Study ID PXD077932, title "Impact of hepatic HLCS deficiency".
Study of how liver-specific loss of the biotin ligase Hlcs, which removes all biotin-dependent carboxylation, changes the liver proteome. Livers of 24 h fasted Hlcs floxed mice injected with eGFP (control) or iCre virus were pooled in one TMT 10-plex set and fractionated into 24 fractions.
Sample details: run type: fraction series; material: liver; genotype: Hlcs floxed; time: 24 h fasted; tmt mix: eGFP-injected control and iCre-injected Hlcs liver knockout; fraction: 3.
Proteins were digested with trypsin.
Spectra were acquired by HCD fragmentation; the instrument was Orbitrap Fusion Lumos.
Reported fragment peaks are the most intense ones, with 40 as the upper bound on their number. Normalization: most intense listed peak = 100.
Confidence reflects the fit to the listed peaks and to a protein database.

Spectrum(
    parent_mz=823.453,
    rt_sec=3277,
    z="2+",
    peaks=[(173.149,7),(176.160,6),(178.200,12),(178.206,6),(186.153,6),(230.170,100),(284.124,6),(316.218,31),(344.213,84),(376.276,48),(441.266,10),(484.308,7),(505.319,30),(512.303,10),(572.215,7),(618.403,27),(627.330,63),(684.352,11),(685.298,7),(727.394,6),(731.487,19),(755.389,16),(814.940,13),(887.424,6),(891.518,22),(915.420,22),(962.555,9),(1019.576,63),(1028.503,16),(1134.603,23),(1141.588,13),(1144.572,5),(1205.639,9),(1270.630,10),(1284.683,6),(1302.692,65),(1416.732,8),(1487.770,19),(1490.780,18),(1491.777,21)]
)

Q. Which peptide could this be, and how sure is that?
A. {"(tmt)-NPADGAC(cam)LLEK(tmt)": "near certain, 99%"}

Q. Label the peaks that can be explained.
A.
mz,ion
230.170,cleaved tag
284.124,PAD internal
316.218,a1
344.213,b1
376.276,y1
441.266,b2
484.308,a3
505.319,y2
512.303,b3
572.215,PADGAC(cam) internal
618.403,y3
627.330,b4
684.352,b5
727.394,a6
731.487,y4
755.389,b6
814.940,precursor-17(2+)
887.424,a7
891.518,y5
915.420,b7
962.555,y6
1019.576,y7
1028.503,b8
1134.603,y8
1141.588,b9
1205.639,y9
1270.630,b10
1284.683,y10-18
1302.692,y10

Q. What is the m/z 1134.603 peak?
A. The peak at m/z 1134.603 is the ion y8, which here means the last 8 residues (DGACLLEK), charge 1+.

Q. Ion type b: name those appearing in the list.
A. b1, b2, b3, b4, b5, b6, b7, b8, b9 and b10.